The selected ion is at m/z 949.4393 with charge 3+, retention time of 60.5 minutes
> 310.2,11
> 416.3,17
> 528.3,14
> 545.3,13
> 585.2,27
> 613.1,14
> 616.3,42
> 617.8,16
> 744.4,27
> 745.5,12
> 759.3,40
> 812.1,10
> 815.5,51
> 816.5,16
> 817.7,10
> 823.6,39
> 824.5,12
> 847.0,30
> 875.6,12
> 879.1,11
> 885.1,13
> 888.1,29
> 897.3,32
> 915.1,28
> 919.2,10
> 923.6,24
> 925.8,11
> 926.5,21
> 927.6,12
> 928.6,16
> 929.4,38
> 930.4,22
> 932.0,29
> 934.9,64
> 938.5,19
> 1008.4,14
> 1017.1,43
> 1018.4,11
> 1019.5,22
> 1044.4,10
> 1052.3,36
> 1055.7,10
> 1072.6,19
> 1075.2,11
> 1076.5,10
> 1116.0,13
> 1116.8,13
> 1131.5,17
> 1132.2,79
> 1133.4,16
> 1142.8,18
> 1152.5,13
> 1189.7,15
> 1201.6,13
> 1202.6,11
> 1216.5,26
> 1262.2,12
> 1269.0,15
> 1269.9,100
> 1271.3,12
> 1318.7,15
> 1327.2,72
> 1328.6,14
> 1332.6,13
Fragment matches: y3 +LQR (416.3), y4 +E (545.3), y5 +A (616.3), y6 +K (744.4), y7 +A (815.5), y9 +QE (1072.6), y10 +E (1201.6), y13(2+) +YEE (812.1), y16(2+) +REQ (1018.4), y17(2+) +L (1075.2), y18(2+) +L (1131.5), y20(2+) +C[Carbamidomethyl]D (1269.0), b2 +H[Carbamidomethyl]D (310.2), b4 +C[Carbamidomethyl]D (585.2), b11(2+) (759.3), b12(2+) +E (823.6), b13(2+) +E (888.1), b16(2+) +QEA (1052.3), b17(2+) +K (1116.0), b19(2+) +AE (1216.5), y4-17 (528.3), y8-18 (926.5), y6+i (745.5), y7+i (816.5), y8-18+i (927.6), y10+i (1202.6)
First choice: H[Carbamidomethyl]DC[Carbamidomethyl]DLLREQYEEEQEAKAELQR
Est. probability: 25%
Other candidates: [Carbamidomethyl]-HDC[Carbamidomethyl]DLLREQYEEEQEAKAELQR, 25%; HD[Carbamidomethyl]C[Carbamidomethyl]DLLREQYEEEQEAKAELQR, 20%; anything else, 30%
Neutral mass: 2845.296 Da

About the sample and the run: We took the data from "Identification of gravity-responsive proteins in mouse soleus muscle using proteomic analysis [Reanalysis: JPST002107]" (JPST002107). Sampled organism(s): Mus musculus. The sample: strain: C57BL/6J; material: soleus muscle; treatment: hindlimb unloading. The digest was prepared with trypsin. Spectra were acquired on LTQ Orbitrap Elite. Expect fragment mass errors of up to 0.5 m/z.